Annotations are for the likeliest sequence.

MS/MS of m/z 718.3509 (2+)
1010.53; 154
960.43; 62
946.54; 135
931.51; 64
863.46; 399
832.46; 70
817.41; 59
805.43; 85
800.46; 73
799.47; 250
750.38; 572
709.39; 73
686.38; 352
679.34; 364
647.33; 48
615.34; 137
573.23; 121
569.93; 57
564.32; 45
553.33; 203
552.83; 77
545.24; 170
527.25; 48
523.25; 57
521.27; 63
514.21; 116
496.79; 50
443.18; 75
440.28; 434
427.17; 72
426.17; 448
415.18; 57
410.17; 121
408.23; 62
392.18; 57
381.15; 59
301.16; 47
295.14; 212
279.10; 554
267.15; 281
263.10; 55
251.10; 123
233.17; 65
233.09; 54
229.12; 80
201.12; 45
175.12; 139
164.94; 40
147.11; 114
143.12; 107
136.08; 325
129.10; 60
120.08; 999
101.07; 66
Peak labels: immonium F (120.08); y1-H2O (129.10); immonium Y (136.08); y1 (147.11); a2 (251.10); internal DF (263.10); internal FF-CO (267.15); b2 (279.10); internal FF (295.14); internal FFI (408.23); internal DFF (410.17); b3 (426.17); y4 (521.27); a4 (545.24); b4 (573.23); y6-CH4SO (615.34); y6 (679.34); y7-CH4SO (686.38); y7 (750.38); y8-CH4SO (799.47); y8 (863.46); y9-CH4SO (946.54); y9 (1010.53)
Candidate peptides:
1) YDFFIASANM[Oxidation]IK: 99%
Formula: C67H98N14O19S | Monoisotopic mass: 1434.6853 Da | Intensity explained: 70% | Bonds covered: 7 of 11 | Source protein: Ribosomal protein (CAUS1442_LOCUS6801, A0A7R9WU52) | Organism: Craspedostauros australis | Precursor neutral mass: 1434.687 Da | Order not fixed by the main ion series: Y1-D2, S7-A8, N9-I11

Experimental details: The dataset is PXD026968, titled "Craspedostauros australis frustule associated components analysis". Sample species: Craspedostauros australis. Sample conditions: material: frustule (cell wall) extract. The peptides come from proteins digested with trypsin. The instrument was Q Exactive HF.